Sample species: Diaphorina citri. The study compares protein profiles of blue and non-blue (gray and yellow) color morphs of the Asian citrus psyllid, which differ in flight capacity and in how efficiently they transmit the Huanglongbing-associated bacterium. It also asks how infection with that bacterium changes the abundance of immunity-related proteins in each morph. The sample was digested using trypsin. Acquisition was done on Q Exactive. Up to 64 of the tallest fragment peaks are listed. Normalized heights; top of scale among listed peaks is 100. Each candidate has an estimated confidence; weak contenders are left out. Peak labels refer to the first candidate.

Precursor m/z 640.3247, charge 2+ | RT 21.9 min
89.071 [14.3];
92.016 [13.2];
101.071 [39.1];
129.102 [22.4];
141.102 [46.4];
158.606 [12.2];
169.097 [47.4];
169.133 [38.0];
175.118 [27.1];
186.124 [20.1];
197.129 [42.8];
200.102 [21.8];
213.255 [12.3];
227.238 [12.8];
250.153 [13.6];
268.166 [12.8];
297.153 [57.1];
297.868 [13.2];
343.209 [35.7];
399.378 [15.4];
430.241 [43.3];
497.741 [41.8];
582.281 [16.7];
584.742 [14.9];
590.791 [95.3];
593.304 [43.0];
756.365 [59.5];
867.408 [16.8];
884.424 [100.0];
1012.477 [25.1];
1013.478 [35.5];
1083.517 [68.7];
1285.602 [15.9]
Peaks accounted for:
* 175.12 = y1 +R
* 343.21 = y3 +PA
* 430.24 = y4 +S
* 593.30 = y5 +Y
* 297.15 = y5²⁺
* 756.37 = y6 +Y
* 884.42 = y7 +Q
* 1012.48 = y8 +Q
* 1083.52 = y9 +A
* 590.79 = y10²⁺ +P
* 197.13 = b2 +VP
* 268.17 = b3 +A
* 867.41 = y7-NH3
* 497.74 = y8-H2O²⁺
* 582.28 = y10-NH3²⁺
* 250.15 = b3-H2O
* 169.13 = a2
* 141.10 = int. PA-CO
* 169.10 = int. PA
* 200.10 = int. AQ
* 101.07 = imm Q
Call: VPAQQYYSPAR 99%
Molecular formula: C58H86N16O17 | Calculated monoisotopic mass: 1278.6357 Da | Precursor error: -0.7 ppm | Cleavages seen: 9 of 10 | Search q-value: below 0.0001 | Organism: Diaphorina citri | Neutral mass: 1278.635 Da | Residues the ladder does not order: P9-A10